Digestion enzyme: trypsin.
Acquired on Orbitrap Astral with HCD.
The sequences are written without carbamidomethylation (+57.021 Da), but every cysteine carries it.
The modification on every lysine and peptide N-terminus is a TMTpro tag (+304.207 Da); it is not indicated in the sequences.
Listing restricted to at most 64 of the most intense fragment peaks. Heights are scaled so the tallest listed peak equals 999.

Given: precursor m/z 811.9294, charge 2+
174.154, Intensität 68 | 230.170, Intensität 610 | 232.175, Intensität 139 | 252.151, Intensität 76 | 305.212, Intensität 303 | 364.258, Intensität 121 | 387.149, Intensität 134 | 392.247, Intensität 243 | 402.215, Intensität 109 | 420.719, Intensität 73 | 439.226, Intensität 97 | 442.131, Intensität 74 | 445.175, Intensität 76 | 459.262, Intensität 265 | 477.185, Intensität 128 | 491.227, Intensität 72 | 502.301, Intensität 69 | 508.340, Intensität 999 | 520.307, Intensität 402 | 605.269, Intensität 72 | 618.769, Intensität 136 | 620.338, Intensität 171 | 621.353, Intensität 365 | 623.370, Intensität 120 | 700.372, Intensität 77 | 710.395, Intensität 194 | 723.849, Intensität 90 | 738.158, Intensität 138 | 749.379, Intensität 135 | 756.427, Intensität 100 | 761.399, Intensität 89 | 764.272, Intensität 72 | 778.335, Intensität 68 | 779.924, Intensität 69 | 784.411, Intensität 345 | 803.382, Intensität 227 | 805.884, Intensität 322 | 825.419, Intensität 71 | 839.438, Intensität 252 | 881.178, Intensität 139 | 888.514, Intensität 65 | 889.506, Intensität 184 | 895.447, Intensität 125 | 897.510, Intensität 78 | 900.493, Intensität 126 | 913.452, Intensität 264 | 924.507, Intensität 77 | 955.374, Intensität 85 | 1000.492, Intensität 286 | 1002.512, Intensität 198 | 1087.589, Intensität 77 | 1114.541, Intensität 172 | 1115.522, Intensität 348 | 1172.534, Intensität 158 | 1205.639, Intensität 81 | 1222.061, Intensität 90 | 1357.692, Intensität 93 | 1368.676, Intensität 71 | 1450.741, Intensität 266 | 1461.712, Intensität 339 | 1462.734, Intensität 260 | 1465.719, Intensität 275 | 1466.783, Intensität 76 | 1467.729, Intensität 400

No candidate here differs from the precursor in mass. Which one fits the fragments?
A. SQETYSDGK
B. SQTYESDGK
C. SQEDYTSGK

SQTYESDGK, labeled B.

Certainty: 99%
Fragment ions: cleaved tag at 305.212, a1+ at 364.258, b1+ at 392.247, b2-H2O+ at 502.301, y2+ at 508.340, b2+ at 520.307, b3+ at 621.353, y3+ at 623.370, y4+ at 710.395, b4+ at 784.411, y5+ at 839.438, b5-H2O+ at 895.447, b5+ at 913.452, b6+ at 1000.492, y6+ at 1002.512, b7+ at 1115.522, b8+ at 1172.534